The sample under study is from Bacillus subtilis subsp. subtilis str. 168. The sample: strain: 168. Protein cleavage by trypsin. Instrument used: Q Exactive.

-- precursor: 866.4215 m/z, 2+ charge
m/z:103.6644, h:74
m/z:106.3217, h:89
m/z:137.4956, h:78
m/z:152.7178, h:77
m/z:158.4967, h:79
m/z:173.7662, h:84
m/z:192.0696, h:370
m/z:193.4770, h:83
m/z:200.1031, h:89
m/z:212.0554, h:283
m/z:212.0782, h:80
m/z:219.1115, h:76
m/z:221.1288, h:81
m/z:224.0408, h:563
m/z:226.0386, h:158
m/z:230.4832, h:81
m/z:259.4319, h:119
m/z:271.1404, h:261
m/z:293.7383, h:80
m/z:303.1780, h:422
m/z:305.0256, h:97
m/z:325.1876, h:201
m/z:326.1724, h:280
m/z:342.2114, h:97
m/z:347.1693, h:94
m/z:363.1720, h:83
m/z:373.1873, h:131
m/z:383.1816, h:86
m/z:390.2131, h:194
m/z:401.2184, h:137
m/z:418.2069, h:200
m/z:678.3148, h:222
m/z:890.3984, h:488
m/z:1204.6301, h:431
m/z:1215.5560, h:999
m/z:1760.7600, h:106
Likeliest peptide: AGAAFVPIDPDYPDQR - fairly confident, 90%
Modifications: none | Monoisotopic mass: 1730.8264 Da | Precursor error: +1.2 ppm | Matched intensity: 46% | Backbone bonds with an ion: 7 of 15 | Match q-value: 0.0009
Marked peaks: b3 200.10, b4 271.14, y2 303.18, int. PID 326.17, int. GAAF 347.17, a5 390.21, b5 418.21, y5 678.31, y7 890.40, y10 1215.56